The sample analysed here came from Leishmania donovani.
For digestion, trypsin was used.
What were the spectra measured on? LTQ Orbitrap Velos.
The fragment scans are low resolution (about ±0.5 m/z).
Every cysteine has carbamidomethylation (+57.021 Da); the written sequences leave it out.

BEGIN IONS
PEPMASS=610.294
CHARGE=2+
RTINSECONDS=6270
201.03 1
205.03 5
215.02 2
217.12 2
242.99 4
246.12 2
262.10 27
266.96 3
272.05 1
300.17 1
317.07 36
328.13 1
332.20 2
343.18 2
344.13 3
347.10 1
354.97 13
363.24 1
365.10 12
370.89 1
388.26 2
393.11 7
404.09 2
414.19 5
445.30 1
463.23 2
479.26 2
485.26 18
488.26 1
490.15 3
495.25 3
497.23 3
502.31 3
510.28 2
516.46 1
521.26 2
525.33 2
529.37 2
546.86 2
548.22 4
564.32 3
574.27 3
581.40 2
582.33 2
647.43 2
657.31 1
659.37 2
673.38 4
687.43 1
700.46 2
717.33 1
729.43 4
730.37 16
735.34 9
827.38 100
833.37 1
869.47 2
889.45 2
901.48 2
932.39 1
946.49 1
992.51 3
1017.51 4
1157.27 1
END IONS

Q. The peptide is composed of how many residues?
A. Number of residues: 13.

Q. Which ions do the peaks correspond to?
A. [(205.03, "b2"), (262.10, "b3"), (365.10, "a4"), (393.11, "b4"), (414.19, "y9^2"), (485.26, "y5"), (490.15, "b5"), (673.38, "y7"), (730.37, "y8"), (735.34, "b8"), (827.38, "y9"), (1017.51, "a12")]

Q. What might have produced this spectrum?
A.
#1 FGGMPGGMPGGVR	confident, 99%

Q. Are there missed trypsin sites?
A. No site was missed.

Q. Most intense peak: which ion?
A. Ion y9 is the peak at m/z 827.38: the last 9 residues (PGGMPGGVR), charge 1+.

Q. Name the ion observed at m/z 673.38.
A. For m/z 673.38, the assignment is y7: the last 7 residues (GMPGGVR), charge 1+.